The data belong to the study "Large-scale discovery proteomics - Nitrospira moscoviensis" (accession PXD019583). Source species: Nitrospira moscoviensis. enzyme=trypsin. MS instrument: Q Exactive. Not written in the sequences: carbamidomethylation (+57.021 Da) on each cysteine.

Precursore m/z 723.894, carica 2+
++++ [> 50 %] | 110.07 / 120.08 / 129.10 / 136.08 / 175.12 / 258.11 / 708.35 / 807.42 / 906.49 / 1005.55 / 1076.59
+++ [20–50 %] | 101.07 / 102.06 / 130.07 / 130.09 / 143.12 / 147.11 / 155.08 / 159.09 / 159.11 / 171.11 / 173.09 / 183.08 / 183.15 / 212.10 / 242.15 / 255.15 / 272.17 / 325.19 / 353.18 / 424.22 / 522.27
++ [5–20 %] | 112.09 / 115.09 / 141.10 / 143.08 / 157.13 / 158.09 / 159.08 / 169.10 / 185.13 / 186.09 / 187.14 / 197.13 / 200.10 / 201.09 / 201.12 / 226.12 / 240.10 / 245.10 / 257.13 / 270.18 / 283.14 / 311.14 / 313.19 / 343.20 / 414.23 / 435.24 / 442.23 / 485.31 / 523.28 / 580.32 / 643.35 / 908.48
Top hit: EAGLAVVVWSYPR
Estimated probability: 0.99
Monoisotopic mass: 1445.7667 Da; Species: Nitrospira moscoviensis; Precursor neutral mass: 1445.773 Da
Annotated peaks:
mz,ion
102.06,a1
112.09,imm R-NH3
136.08,imm Y
143.12,GL-CO internal
157.13,LA-CO internal
158.09,y1-NH3
159.09,imm W
171.11,GL internal
173.09,a2
175.12,y1
183.08,b2-H2O
185.13,LA internal
201.09,b2
240.10,b3-H2O
242.15,AGL internal
255.15,y2-NH3
258.11,b3
270.18,AVV internal
272.17,y2
313.19,AGLA internal
353.18,b4-H2O
414.23,a5
424.22,b5-H2O
435.24,y3
442.23,b5
522.27,y4
708.35,y5
807.42,y6
906.49,y7
1005.55,y8
1076.59,y9